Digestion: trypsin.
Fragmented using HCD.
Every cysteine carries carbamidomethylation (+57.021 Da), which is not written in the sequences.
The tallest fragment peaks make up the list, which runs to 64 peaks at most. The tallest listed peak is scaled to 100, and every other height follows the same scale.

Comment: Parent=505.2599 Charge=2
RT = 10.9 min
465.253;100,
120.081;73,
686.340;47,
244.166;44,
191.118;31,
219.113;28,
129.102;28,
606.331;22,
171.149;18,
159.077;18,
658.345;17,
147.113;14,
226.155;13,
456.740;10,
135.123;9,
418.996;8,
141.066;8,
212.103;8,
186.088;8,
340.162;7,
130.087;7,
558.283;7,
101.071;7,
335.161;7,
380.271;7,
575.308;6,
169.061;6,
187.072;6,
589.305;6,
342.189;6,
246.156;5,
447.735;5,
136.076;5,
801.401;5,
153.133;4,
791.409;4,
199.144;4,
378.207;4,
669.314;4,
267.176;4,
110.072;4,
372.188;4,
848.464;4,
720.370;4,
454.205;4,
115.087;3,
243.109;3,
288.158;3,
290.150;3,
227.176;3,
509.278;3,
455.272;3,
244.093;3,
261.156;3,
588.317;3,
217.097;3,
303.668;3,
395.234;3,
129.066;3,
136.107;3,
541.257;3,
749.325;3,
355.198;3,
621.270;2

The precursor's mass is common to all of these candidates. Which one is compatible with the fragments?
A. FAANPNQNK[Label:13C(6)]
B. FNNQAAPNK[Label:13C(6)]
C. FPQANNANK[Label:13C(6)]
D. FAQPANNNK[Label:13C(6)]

Candidate A.

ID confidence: 99%
Ions assigned:
101.071 Imm-Q
120.081 Imm-F
135.123 y1-H2O
136.107 y1-NH3
153.133 y1
191.118 a2
219.113 b2
267.176 y2
290.150 b3
303.668 y5++
340.162 int PNQ
378.207 y3-NH3
395.234 y3
454.205 int NPNQ
509.278 y4
589.305 y5-NH3
606.331 y5
720.370 y6
791.409 y7